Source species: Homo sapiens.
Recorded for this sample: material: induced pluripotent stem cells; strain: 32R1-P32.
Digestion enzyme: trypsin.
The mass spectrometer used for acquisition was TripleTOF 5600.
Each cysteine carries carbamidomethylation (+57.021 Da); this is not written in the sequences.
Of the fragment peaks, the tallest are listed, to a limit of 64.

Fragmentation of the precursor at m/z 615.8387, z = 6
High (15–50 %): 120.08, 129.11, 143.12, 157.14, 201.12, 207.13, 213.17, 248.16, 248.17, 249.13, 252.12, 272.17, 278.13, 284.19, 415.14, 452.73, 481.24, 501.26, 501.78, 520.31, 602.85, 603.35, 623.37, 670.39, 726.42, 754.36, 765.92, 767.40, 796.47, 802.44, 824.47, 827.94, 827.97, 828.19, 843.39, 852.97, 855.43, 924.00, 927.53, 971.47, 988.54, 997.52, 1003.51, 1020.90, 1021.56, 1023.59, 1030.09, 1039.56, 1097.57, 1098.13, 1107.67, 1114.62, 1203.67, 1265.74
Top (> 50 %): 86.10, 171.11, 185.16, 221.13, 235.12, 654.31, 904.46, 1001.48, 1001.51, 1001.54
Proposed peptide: VALVTFNSAAHNKPSLIRDLLDTVLPHLYNETK
Posterior probability: 60%
Could also be: n/a
Observed mass: 3688.989 Da
Fragment ions: 86.10 [imm(L/I)], 120.08 [imm(F)], 143.12 [a2], 171.11 [b2], 248.16 [y2], 284.19 [b3], 452.73 [y7 2+], 501.26 [y8 2+], 654.31 [y5], 754.36 [int PHLYNE], 767.40 [y6], 904.46 [y7], 1001.51 [y8], 1097.57 [y9-NH3]